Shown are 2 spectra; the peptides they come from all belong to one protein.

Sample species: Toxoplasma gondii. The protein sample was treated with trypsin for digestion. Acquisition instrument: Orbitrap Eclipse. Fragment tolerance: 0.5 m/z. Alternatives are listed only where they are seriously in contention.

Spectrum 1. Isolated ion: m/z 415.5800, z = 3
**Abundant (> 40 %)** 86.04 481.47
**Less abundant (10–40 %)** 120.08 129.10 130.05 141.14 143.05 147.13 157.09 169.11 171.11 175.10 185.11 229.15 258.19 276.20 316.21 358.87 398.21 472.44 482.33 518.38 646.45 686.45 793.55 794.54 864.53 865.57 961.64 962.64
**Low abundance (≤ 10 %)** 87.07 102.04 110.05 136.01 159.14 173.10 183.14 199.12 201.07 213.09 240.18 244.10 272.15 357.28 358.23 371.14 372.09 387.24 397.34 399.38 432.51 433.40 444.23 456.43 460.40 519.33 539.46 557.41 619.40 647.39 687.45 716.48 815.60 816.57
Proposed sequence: VALPAFKLEEK, probability 99%
Peaks accounted for: 86.04 = immonium L/I, 120.08 = immonium F, 129.10 = y1-H2O, 147.13 = y1, 171.11 = b2, 258.19 = y2-H2O, 276.20 = y2, 387.24 = y3-H2O, 397.34 = y6 2+, 472.44 = y8-H2O 2+, 481.47 = y8 2+, 518.38 = y4, 519.33 = y4 isotope, 646.45 = y5, 793.55 = y6, 794.54 = y6 isotope, 864.53 = y7, 961.64 = y8, 962.64 = y8 isotope

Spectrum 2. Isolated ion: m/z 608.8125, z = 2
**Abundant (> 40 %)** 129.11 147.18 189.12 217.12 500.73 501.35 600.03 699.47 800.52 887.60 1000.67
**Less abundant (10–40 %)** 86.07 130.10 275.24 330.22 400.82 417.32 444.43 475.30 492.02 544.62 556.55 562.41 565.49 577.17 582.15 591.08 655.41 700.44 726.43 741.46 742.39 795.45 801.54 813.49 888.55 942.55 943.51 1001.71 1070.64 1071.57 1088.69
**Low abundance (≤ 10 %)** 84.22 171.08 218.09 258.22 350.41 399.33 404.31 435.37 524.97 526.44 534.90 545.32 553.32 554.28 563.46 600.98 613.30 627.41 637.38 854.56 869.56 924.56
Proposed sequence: SELSTHSAEKK, probability 99%
Peaks accounted for: 86.07 = immonium L/I, 129.11 = y1-H2O, 147.18 = y1, 189.12 = a2, 217.12 = b2, 258.22 = y2-NH3, 275.24 = y2, 330.22 = b3, 350.41 = y6 2+, 399.33 = b4-H2O, 400.82 = y7 2+, 404.31 = y3, 417.32 = b4, 444.43 = y8 2+, 475.30 = y4, 492.02 = y9-H2O 2+, 500.73 = y9 2+, 556.55 = y10-H2O 2+, 562.41 = y5, 563.46 = y5 isotope, 565.49 = y10 2+, 600.03 = p-H2O 2+, 627.41 = a6, 637.38 = b6-H2O, 655.41 = b6, 699.47 = y6, 700.44 = y6 isotope, 742.39 = b7, 795.45 = b8-H2O, 800.52 = y7, 801.54 = y7 isotope, 813.49 = b8, 869.56 = y8-H2O, 887.60 = y8, 888.55 = y8 isotope, 924.56 = b9-H2O, 942.55 = b9, 943.51 = b9 isotope, 1000.67 = y9, 1001.71 = y9 isotope, 1070.64 = b10, 1071.57 = b10 isotope

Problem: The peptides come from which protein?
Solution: Uncharacterized protein (TGME49_230850, A0A125YFA7).

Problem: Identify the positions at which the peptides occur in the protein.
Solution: SELSTHSAEKK (378-388), VALPAFKLEEK (455-465).

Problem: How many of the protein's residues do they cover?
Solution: The protein has 476 residues and they cover 22 of them (5%).